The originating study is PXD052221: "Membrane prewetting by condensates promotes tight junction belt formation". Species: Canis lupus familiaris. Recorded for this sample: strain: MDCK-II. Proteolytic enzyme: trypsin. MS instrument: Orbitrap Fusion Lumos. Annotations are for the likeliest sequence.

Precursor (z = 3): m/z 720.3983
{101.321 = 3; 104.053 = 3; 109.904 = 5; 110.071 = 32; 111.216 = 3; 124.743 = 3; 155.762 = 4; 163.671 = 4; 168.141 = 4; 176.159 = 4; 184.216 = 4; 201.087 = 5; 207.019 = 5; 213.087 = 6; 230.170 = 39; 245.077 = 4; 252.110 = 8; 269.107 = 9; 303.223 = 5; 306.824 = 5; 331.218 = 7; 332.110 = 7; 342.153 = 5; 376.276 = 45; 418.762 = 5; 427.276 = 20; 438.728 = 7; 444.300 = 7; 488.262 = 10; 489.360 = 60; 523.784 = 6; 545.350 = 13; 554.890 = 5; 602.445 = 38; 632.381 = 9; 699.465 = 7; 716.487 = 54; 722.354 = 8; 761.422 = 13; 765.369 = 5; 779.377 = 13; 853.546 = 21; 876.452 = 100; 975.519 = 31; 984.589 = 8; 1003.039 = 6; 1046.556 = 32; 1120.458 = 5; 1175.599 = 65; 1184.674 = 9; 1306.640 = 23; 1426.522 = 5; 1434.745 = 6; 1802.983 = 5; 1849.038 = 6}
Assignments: 376.276: y1 +K[TMT6plex]; 489.360: y2 +L; 602.445: y3 +I; 716.487: y4 +N; 853.546: y5 +H; 427.276: y5++; 984.589: y6 +M; 1184.674: y8 +AE; 331.218: b1 +[TMT6plex]-T; 444.300: b2 +I; 545.350: b3 +T; 632.381: b4 +S; 761.422: b5 +E; 876.452: b6 +D; 975.519: b7 +V; 1046.556: b8 +A; 1175.599: b9 +E; 1306.640: b10 +M; 722.354: b11++ +H; 779.377: b12++ +N; 699.465: y4-NH3; 418.762: y5-NH3++; 303.223: a1; 201.087: AE internal; 245.077: ED internal; 252.110: HN internal; 269.107: MH internal; 332.110: SED internal; 104.053: imm. M; 110.071: imm. H; 230.170: tag ion
Sequence: [TMT6plex]-TITSEDVAEMHNILK[TMT6plex]
Probability correct: 99%
Explained intensity: 85%; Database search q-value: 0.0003; Species: Canis lupus